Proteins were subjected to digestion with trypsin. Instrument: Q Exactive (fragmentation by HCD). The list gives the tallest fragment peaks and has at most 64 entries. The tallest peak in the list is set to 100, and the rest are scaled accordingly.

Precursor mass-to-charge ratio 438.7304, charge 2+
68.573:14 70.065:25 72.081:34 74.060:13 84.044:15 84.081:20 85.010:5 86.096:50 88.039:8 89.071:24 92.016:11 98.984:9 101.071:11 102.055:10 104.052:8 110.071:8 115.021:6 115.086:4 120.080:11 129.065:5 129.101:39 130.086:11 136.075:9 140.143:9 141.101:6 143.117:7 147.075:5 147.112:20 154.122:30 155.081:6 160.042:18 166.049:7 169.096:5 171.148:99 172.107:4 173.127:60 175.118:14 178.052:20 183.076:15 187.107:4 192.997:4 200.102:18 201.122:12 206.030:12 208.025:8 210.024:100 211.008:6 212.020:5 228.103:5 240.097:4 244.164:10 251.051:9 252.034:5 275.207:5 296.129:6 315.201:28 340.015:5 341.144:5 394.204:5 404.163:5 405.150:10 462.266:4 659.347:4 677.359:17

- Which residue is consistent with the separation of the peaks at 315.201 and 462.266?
  Measured gap 147.065 versus residue mass 147.068: a match to phenylalanine (F).

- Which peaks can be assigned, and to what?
  - imm. P, 70.065
- imm. Q-NH3, 84.044
- imm. K-NH3, 84.081
- imm. Q, 101.071
- imm. F, 120.080
- y(1)-H2O, 129.101
- y(1)-NH3, 130.086
- y(1), 147.112
- a(2), 172.107
- b(2)-NH3, 183.076
- b(2), 200.102
- y(2)-NH3, 201.122
- y(3), 315.201
- y(8)-H2O++, 394.204
- y(4), 462.266
- y(7)-H2O, 659.347
- y(7), 677.359

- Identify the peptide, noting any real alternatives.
  AQAGSFPAK (near certain, 98%)

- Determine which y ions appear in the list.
  y1, y3, y4 and y7.

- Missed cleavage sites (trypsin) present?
  No site was missed.